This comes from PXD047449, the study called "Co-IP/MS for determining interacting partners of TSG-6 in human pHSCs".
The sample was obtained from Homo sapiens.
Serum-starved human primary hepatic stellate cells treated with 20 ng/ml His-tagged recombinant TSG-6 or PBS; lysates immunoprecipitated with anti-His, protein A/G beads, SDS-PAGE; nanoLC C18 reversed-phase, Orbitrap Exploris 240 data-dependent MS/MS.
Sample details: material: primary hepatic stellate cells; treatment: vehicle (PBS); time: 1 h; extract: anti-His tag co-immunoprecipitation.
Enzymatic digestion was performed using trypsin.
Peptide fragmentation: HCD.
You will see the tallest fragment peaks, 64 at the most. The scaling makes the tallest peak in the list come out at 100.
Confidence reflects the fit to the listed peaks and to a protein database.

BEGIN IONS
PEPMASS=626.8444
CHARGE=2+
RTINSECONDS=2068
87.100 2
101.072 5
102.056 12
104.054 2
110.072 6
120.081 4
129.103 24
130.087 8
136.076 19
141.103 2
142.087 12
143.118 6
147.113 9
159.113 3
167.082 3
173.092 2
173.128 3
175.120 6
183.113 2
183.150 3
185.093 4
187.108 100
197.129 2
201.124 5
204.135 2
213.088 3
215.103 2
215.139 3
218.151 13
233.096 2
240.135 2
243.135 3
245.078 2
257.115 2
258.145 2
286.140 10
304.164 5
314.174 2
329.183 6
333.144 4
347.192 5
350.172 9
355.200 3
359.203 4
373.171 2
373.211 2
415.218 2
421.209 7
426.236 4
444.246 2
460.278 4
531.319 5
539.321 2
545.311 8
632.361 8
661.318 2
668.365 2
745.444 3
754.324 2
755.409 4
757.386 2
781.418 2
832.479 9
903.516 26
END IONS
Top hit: YK(cm)ASITALEAK - 75%
Precursor neutral mass: 1251.674 Da
Peak labels: 102.056 -> E immonium, 129.103 -> y1-H2O, 130.087 -> y1-NH3, 136.076 -> Y immonium, 147.113 -> y1, 201.124 -> y2-NH3, 218.151 -> y2, 314.174 -> int ALE, 329.183 -> y3-H2O, 333.144 -> b2-NH3, 347.192 -> y3, 350.172 -> b2, 373.211 -> int ASIT, 415.218 -> int TALE, 421.209 -> b3, 460.278 -> y4, 531.319 -> y5, 545.311 -> y10++, 632.361 -> y6, 745.444 -> y7, 832.479 -> y8, 903.516 -> y9